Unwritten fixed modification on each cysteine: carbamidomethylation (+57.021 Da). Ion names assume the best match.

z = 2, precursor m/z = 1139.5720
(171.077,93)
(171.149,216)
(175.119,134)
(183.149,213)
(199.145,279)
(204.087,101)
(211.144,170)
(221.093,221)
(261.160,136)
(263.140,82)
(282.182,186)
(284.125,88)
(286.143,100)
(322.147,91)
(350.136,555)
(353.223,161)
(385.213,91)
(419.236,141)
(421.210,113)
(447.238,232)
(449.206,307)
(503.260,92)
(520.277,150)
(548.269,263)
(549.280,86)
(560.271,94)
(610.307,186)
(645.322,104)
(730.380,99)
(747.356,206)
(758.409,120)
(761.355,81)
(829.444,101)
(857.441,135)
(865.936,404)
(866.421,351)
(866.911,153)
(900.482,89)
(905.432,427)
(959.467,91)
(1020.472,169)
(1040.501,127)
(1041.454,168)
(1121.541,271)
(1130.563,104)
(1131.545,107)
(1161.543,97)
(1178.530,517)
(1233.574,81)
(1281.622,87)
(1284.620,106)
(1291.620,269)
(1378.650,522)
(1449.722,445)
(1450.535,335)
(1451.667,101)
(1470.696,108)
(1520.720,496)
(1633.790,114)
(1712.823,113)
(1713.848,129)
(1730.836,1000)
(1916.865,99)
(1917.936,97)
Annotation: a2 (171.15) | internal PI-CO (183.15) | b2 (199.15) | internal PI (211.14) | internal YG (221.09) | y2 (261.16) | internal VY (263.14) | internal PIA (282.18) | internal GEP (284.13) | internal YGE (350.14) | internal PIAA (353.22) | b4 (419.24) | y3 (447.24) | internal VYGE (449.21) | a5 (520.28) | b5 (548.27) | y4 (610.31) | b6 (645.32) | y5 (747.36) | b7 (758.41) | b8 (829.44) | y16^2 (865.94) | b9 (900.48) | y7 (905.43) | y8 (1020.47) | y19^2 (1040.50) | p-H2O^2 (1130.56) | y10 (1178.53) | y11 (1291.62) | y12 (1378.65) | y14 (1520.72) | y15 (1633.79) | y16-H2O (1712.82) | y16-NH3 (1713.85) | y16 (1730.84)
Putative peptide: VVYGEPIAASLGTDGTHYWNK
Confidence: 99%
Competing matches: -
Modifications: none | Precursor mass error: +10.0 ppm | Share of listed intensity explained: 68% | Bond coverage: 15 of 20 | Source protein: Dihydropyrimidinase (DPYS, Q14117) | Precursor neutral mass: 2277.129 Da | Residues whose order the peaks leave open: Y3-G4, G12-T13, G15-T16, N20-K21

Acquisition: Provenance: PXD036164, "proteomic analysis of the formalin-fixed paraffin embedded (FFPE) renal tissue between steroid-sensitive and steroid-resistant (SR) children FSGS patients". Organism: Homo sapiens. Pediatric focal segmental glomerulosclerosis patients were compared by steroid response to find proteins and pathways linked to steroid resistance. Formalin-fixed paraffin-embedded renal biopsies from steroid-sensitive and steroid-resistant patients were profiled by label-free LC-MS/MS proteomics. The sample: material: kidney biopsy, formalin-fixed paraffin-embedded; clinical group: focal segmental glomerulosclerosis (children). Cleavage enzyme: trypsin. Instrument: Q Exactive HF; fragmentation: HCD.